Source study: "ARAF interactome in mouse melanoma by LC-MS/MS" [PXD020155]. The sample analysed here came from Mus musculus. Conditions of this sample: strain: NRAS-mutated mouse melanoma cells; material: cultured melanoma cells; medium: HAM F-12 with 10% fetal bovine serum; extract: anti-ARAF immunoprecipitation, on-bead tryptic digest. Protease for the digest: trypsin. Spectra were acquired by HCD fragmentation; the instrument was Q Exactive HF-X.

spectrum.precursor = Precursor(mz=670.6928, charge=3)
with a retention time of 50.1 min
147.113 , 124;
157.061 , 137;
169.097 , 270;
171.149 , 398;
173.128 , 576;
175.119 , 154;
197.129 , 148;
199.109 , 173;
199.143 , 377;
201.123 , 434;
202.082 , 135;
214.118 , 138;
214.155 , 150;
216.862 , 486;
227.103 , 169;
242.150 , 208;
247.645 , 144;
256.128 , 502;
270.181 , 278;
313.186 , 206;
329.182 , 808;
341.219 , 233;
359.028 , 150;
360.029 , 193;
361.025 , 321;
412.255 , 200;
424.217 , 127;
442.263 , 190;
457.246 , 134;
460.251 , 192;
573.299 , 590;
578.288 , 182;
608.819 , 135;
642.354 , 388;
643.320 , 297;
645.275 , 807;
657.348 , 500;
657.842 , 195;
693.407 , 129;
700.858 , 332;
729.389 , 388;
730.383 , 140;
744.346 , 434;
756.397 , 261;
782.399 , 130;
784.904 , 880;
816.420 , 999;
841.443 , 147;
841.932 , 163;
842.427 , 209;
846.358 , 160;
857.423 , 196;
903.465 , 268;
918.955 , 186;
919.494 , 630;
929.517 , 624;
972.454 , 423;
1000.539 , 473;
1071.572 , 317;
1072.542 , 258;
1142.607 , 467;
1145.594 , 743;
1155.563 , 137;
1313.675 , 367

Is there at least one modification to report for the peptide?
No, none to report.

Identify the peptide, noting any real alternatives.
SLQLPASPAPEPSTRPAYK, 99%

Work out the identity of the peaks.
147.113 y1; 173.128 a2; 201.123 b2; 256.128 int(PAS); 329.182 b3; 424.217 int(PASPA); 442.263 b4; 460.251 y8++; 573.299 y10++; 608.819 y11++; 657.348 y12++; 700.858 y13++; 784.904 y15++; 841.443 y16++; 841.932 b17-H2O++; 842.427 b17-NH3++; 919.494 y8; 1145.594 y10; 1313.675 y12
Further peaks fit a co-eluting peptide: VVAAALSSPVEAAR, 2+, precursor 670.88. Ions: 175.119 y1; 199.143 b2; 270.181 b3; 341.219 b4; 412.255 b5; 642.354 y6; 729.389 y7; 816.420 y8; 1000.539 y10; 1071.572 y11; 1142.607 y12